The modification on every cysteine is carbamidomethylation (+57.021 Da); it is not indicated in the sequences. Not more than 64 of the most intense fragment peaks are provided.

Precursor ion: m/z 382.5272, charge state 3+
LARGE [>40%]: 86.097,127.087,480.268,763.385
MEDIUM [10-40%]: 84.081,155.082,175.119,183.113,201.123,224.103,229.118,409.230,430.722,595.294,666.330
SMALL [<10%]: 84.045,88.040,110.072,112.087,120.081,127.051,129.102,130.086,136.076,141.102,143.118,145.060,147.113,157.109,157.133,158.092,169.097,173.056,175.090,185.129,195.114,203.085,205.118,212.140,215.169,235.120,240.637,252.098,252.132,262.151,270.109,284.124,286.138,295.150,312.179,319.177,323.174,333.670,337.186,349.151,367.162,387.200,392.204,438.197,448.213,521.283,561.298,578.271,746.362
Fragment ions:
  175.119 y(1)
  312.179 y(2)
  409.230 y(3)
  205.118 y(3)^2+
  480.268 y(4)
  240.637 y(4)^2+
  595.294 y(5)
  666.330 y(6)
  333.670 y(6)^2+
  763.385 y(7)
  430.722 y(8)^2+
  229.118 b(2)
  286.138 b(3)
  157.109 y(1)-H2O
  158.092 y(1)-NH3
  295.150 y(2)-NH3
  392.204 y(3)-NH3
  578.271 y(5)-NH3
  746.362 y(7)-NH3
  201.123 a(2)
  127.087 int GP-CO
  141.102 int PA-CO
  145.060 int DG-CO
  155.082 int GP
  169.097 int PA
  173.056 int DG
  195.114 int PP
  235.120 int PH
  252.132 int GPP
  270.109 int DGP
  284.124 int PAD
  323.174 int GPPA
  367.162 int DGPP
  86.097 immonium L/I
  88.040 immonium D
  110.072 immonium H
  112.087 immonium R-NH3
Likeliest peptide: LDGPPADAPHR (0.99)
Modified residues: none
Calculated monoisotopic mass: 1144.5625 Da
Intensity explained: 82%
Backbone bonds with an ion: 9 of 10
From protein: Pyridoxamine 5'-phosphate oxidase N-terminal domain-containing protein (FRAAL1619, Q0RQA2)
Protein positions: 106-116
Protein's organism: Frankia alni
Observed mass: 1144.560 Da
Residues whose order the peaks leave open: L1-D2

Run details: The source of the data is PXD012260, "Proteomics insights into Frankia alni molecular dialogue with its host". Sample: Frankia alni ACN14a. Conditions of this sample: strain: ACN14a. Digestion enzyme: trypsin. The spectra were recorded on Q Exactive.